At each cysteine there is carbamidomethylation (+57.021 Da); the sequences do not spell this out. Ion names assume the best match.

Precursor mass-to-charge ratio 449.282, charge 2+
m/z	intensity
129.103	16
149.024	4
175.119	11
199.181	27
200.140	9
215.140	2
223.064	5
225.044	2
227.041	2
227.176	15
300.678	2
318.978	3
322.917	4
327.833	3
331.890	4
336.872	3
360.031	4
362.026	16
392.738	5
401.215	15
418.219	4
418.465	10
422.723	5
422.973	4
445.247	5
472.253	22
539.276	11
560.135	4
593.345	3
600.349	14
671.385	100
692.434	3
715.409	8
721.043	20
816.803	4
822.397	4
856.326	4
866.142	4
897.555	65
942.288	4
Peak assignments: 175.119 = y1 +R | 401.215 = y3 +PE | 472.253 = y4 +A | 600.349 = y5 +K | 300.678 = y5++ | 671.385 = y6 +A | 392.738 = y7++ +I | 227.176 = b2 +LI | 199.181 = a2 | 897.555 = p | 200.140 = internal AK
Likeliest peptide: LIAKAPER
Posterior probability: 99%
Competing matches: none
Theoretical neutral mass: 896.5444 Da | Intensity explained: 63% | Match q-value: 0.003 | Protein: Large ribosomal subunit protein uL13 (rplM, Q9HVY2) | Protein positions: 92-99 | Protein's organism: Pseudomonas aeruginosa | Order not shown by the fragments: P6-E7

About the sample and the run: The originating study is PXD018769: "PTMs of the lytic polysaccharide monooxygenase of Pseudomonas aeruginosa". The sample was obtained from Pseudomonas aeruginosa. Conditions of this sample: material: purified CbpD protein. Peptides were produced with trypsin as the protease. The peptides were measured on Q Exactive.